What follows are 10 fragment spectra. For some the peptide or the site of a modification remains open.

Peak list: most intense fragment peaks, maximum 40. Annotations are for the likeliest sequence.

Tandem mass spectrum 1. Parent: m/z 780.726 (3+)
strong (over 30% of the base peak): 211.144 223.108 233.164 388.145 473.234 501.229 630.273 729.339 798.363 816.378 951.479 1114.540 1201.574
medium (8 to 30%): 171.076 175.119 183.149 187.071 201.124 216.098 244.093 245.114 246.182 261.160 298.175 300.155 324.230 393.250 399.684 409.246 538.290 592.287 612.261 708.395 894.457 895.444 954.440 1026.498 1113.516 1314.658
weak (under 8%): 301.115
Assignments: y2 +VK = 246.182, y3 +Y = 409.246, y4 +E = 538.290, y6 +GL = 708.395, y8 +GE = 894.457, y9 +G = 951.479, y10 +Y = 1114.540, y11 +S = 1201.574, y12 +I = 1314.658, b2 +[Carbamidomethyl]-AS = 216.098, b4 +DG = 388.145, b5 +I = 501.229, b6 +E = 630.273, b7 +V = 729.339, b8 +S = 816.378, b10 +PL = 1026.498, y11-H2O^2+ = 592.287, b6-H2O = 612.261, b8-H2O = 798.363, a5 = 473.234, internal-PL-CO = 183.149, internal-GE = 187.071, internal-IS = 201.124, internal-PL = 211.144, internal-GGE = 244.093, internal-SPL = 298.175, internal-GIE = 300.155, internal-GGEG = 301.115, internal-PLI = 324.230
Candidate: [Carbamidomethyl]-ASDGIEVSPLISYGGEGLEYVK
Est. probability: 75%
Measured neutral mass: 2339.156 Da

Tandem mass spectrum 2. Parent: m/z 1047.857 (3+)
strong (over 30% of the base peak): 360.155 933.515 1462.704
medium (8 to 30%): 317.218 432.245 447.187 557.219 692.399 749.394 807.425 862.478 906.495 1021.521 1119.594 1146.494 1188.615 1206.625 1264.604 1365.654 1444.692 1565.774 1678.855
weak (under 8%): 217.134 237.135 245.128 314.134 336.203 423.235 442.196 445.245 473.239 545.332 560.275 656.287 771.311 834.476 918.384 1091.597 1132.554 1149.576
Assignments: y3 +GLK = 317.218, y4 +D = 432.245, y5 +I = 545.332, y6 +F = 692.399, y7 +D = 807.425, y8 +V = 906.495, y9 +D = 1021.521, y10 +Q = 1149.576, y11 +D = 1264.604, y12 +T = 1365.654, y13 +P = 1462.704, b2 +VH = 237.135, b3 +V = 336.203, b4 +S = 423.235, b7 +PTQ = 749.394, b8 +L = 862.478, b9 +A = 933.515, b10 +W = 1119.594, b11 +S = 1206.625, b14 +PFD = 1565.774, b15 +I = 1678.855, y10-NH3 = 1132.554, y13-H2O = 1444.692, b11-H2O = 1188.615, a10 = 1091.597, internal-PF-CO = 217.134, internal-PF = 245.128, internal-PTD = 314.134, internal-PFD = 360.155, internal-PTDQ = 442.196, internal-SPFD = 447.187, internal-PFDI = 473.239, internal-PTDQD = 557.219, internal-PTDQDV = 656.287
Candidate: VHVSPTQLAWSPFDIPTDQDVDFIDGLK isolated at M+1
Est. probability: 99%
Bonds covered: 20 of 27; Measured neutral mass: 3140.549 Da (M+1 peak)

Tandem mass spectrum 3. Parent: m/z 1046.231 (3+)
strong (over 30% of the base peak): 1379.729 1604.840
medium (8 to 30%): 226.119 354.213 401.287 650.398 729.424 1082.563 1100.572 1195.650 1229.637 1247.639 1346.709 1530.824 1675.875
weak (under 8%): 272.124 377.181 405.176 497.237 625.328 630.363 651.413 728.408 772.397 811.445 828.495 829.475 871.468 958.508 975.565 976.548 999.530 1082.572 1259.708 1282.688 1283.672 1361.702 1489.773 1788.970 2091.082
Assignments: y3 +ILR = 401.287, y5 +ND = 630.363, y6 +V = 729.424, y7 +V = 828.495, y8 +F = 975.565, y10 +GY = 1195.650, y11 +S = 1282.688, y12 +P = 1379.729, y14 +PQ = 1604.840, y15 +A = 1675.875, y16 +L = 1788.970, b3 +AAE = 272.124, b5 +PQ = 497.237, b6 +K = 625.328, b7 +F = 772.397, b8 +V = 871.468, b9 +Q = 999.530, b10 +T = 1100.572, b11 +F = 1247.639, b12 +V = 1346.709, b14 +LA = 1530.824, y12-H2O = 1361.702, y13-H2O = 1489.773, b10-H2O = 1082.563, b11-H2O = 1229.637, internal-PQ = 226.119, internal-PQK = 354.213, internal-QTF = 377.181, internal-PSGY = 405.176, internal-PQKFVQ = 728.408
Candidate: AAEPQKFVQTFVLAPQPSGYFVVNDILR isolated at M+2
Est. probability: 99%
Bonds covered: 19 of 27; Measured neutral mass: 3135.671 Da (M+2 peak)

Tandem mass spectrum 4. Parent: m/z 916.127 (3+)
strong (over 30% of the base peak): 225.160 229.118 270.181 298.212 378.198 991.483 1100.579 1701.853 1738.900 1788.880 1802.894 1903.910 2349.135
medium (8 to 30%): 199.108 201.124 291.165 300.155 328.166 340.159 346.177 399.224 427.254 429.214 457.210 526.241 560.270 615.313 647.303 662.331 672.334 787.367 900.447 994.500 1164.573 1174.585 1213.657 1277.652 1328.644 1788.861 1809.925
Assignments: none
Candidate: no reliable match
Measured neutral mass: 2745.359 Da

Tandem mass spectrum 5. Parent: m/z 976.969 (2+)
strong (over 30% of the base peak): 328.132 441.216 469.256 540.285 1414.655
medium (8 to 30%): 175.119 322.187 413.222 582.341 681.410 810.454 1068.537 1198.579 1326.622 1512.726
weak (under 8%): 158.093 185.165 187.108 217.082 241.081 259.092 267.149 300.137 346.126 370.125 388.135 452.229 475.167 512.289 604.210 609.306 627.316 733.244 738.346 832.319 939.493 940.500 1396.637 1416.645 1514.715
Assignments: y1 +R = 175.119, y2 +F = 322.187, y3 +F = 469.256, y4 +I = 582.341, y5 +V = 681.410, y6 +E = 810.454, y7 +E = 939.493, y8 +E = 1068.537, y10 +EE = 1326.622, y12 +VS = 1512.726, b3 +C[Pyro-carbamidomethyl]AL = 328.132, b4 +L = 441.216, b5 +V = 540.285, b6 +S = 627.316, y1-NH3 = 158.093, y3-NH3 = 452.229, y11-NH3 = 1396.637, b6-H2O = 609.306, b7-H2O = 738.346, a3 = 300.137, a4 = 413.222, a5 = 512.289, internal-VS = 187.108, internal-SE = 217.082, internal-EE-H2O = 241.081, internal-EE = 259.092, internal-SEE = 346.126, internal-EEE-H2O = 370.125, internal-EEE = 388.135, internal-SEEE = 475.167
Candidate: C[Pyro-carbamidomethyl]ALLVSEEEEEVIFFR
Est. probability: 70%
Measured neutral mass: 1951.923 Da

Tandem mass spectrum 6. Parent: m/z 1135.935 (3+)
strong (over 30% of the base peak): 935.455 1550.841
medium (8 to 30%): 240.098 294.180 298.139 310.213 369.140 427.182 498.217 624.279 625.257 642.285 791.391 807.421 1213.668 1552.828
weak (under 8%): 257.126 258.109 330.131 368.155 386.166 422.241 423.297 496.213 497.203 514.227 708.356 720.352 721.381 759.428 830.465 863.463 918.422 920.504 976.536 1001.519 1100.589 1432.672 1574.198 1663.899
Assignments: y7 = 759.428, y8 +A = 830.465, y15 = 1550.841, b2 +QQ = 257.126, b3 +E = 386.166, b4 +Q = 514.227, b5 +Q = 642.285, b8 +PPV = 935.455, b13 = 1432.672, b2-NH3 = 240.098, b3-H2O = 368.155, b3-NH3 = 369.140, b4-H2O = 496.213, b4-NH3 = 497.203, b5-H2O = 624.279, b5-NH3 = 625.257, b8-NH3 = 918.422, internal-QE = 258.109, internal-PPV = 294.180, internal-PAE = 298.139, internal-PLV = 310.213, internal-AEE = 330.131, internal-QPPV = 422.241, internal-PLVL = 423.297, internal-PAEE = 427.182, internal-PAEEA = 498.217
Candidate: QQEQQPPVPAEEAPLVLPPINEAVAAIIDEAK isolated at M+1
Est. probability: 90%
Bonds covered: 9 of 31; Source protein: Tetratricopeptide SHNi-TPR domain-containing protein (BJF96_g7130, A0A2J8BY16); Measured neutral mass: 3404.783 Da (M+1 peak)

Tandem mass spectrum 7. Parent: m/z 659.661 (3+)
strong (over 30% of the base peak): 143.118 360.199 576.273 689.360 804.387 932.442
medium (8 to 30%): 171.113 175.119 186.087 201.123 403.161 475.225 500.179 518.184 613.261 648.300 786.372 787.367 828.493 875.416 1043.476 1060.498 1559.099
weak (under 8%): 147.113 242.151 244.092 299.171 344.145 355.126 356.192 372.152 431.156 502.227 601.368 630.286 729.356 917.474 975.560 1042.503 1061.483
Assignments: y1 +R = 175.119, y3 +GQ = 360.199, y4 +D = 475.225, y5 +T = 576.273, y6 +I = 689.360, y8 +AD = 875.416, y9 +G = 932.442, y10 +Q = 1060.498, b2 +QN[Deamidated] = 244.092, b6 = 648.300, b8 +VG = 804.387, b9 +I = 917.474, y10-H2O = 1042.503, y10-NH3 = 1043.476, b4-NH3 = 431.156, b5-NH3 = 518.184, b6-H2O = 630.286, b7-H2O = 729.356, b8-H2O = 786.372, b8-NH3 = 787.367, internal-GI-CO = 143.118, internal-GI = 171.113, internal-QG = 186.087, internal-SL = 201.123, internal-IQ = 242.151, internal-GIQ = 299.171, internal-GIQG = 356.192, internal-QGAD = 372.152
Candidate: QN[Deamidated]GFSLVGIQGADITDGQR
Est. probability: 99%
Bonds covered: 11 of 18; Source protein: Fimbrin (BJF96_g999, A0A2J8DWM2); Measured neutral mass: 1975.961 Da

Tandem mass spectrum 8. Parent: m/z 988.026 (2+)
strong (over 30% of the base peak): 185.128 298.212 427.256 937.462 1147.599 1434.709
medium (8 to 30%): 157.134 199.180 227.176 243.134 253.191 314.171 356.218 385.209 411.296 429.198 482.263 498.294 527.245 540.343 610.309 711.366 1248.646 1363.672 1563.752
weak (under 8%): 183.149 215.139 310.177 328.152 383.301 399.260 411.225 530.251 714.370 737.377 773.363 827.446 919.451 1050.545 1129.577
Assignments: y2 +YK = 310.177, y3 +T = 411.225, y4 +A = 482.263, y6 +TQ = 711.366, y8 +PE = 937.462, y9 +L = 1050.545, y10 +P = 1147.599, y11 +T = 1248.646, y12 +D = 1363.672, y13 +A = 1434.709, y14 +E = 1563.752, b2 +LA = 185.128, b3 +I = 298.212, b4 +L = 411.296, b5 +E = 540.343, b8 +ADT = 827.446, y8-H2O = 919.451, a2 = 157.134, a4 = 383.301, internal-IL-CO = 199.180, internal-LE-CO = 215.139, internal-IL = 227.176, internal-LE = 243.134, internal-LEA = 314.171, internal-PET = 328.152, internal-ILE = 356.218, internal-AILE = 427.256, internal-LEAD = 429.198, internal-PETQA = 527.245
Candidate: LAILEADTPLPETQATYK isolated at M+1
Est. probability: 99%
Bonds covered: 13 of 17; Measured neutral mass: 1974.037 Da (M+1 peak)

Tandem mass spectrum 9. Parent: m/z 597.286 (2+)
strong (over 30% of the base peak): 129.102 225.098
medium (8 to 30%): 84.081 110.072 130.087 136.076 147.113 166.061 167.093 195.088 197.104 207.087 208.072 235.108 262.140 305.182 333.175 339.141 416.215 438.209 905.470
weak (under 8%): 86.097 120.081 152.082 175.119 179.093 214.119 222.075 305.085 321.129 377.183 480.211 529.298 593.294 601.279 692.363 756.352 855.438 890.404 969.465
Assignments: y1 +K = 147.113, y2 +D = 262.140, y3 +A = 333.175, y4 +M[Oxidation] = 480.211, y5 +I = 593.294, y6 +Y = 756.352, y7 +V = 855.438, y8 +N = 969.465, b2 +SH = 225.098, b3 +N = 339.141, b4 +V = 438.209, b5 +Y = 601.279, y1-H2O = 129.102, y1-NH3 = 130.087, y4-CH4SO = 416.215, y5-CH4SO = 529.298, y6-CH4SO = 692.363, y8-CH4SO = 905.470, b2-H2O = 207.087, b3-H2O = 321.129, a2 = 197.104, internal-NV = 214.119, internal-NVY = 377.183, imm K-NH3 = 84.081, imm L/I = 86.097, imm H = 110.072, imm Y = 136.076
Candidate: SHNVYIM[Oxidation]ADK
Est. probability: 99%
Bonds covered: 8 of 9; Source protein: Green fluorescent protein (GFP, P42212); Measured neutral mass: 1192.557 Da

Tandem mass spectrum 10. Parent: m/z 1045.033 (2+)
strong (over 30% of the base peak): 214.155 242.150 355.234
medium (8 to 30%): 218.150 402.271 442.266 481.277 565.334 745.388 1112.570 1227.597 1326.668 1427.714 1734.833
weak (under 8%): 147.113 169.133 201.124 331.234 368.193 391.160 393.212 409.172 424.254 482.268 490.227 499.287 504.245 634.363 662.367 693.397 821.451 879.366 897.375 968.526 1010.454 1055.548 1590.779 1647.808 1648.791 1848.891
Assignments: y1 +K = 147.113, y2 +A = 218.150, y3 +I = 331.234, y4 +A = 402.271, y5 +Y = 565.334, y6 +Q = 693.397, y7 +Q = 821.451, y8 +F = 968.526, y9 +S = 1055.548, y10 +G = 1112.570, y11 +D = 1227.597, y12 +V = 1326.668, y13 +T = 1427.714, y14 +Y = 1590.779, y15 +G = 1647.808, y16 +S = 1734.833, b2 +[Carbamidomethyl]-AL = 242.150, b3 +L = 355.234, b4 +S = 442.266, b5 +G = 499.287, y2-NH3 = 201.124, b4-H2O = 424.254, b5-H2O = 481.277, b7-H2O = 745.388, a2 = 214.155, internal-SGYT = 409.172
Candidate: [Carbamidomethyl]-ALLSGYTVDGSFQQYAIAK
Est. probability: 70%
Measured neutral mass: 2088.051 Da

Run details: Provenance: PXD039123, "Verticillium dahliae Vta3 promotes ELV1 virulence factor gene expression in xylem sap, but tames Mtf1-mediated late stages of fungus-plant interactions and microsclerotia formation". Organism: Verticillium dahliae JR2. The enzyme used for digestion was trypsin. Spectra from Q Exactive HF. Where isotope peaks gave a fragment's charge, it was converted to its singly charged m/z.